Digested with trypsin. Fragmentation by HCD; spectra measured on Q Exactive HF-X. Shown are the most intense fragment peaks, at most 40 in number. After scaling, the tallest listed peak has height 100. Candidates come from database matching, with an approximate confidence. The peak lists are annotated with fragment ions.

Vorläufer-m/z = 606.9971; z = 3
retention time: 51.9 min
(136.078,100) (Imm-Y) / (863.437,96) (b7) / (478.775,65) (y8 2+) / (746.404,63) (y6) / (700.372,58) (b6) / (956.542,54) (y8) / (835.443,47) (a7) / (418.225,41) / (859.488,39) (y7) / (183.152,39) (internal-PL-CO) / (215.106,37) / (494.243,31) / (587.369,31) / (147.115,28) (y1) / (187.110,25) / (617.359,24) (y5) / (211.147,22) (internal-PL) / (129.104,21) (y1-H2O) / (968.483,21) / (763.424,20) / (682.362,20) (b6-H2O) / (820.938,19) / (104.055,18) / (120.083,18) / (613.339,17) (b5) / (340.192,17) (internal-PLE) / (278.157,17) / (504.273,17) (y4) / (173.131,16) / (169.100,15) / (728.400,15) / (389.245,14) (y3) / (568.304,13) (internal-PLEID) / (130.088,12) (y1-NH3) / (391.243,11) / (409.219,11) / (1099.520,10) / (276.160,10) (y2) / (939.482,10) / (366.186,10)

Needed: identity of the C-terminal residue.
Lysine, symbol K.

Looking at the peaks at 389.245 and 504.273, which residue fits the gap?
The gap comes to 115.028. The residue that fits is aspartate (D), residue mass 115.027.

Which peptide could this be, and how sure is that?
LLRDDSYPLEIDLEK
Conf.: 99%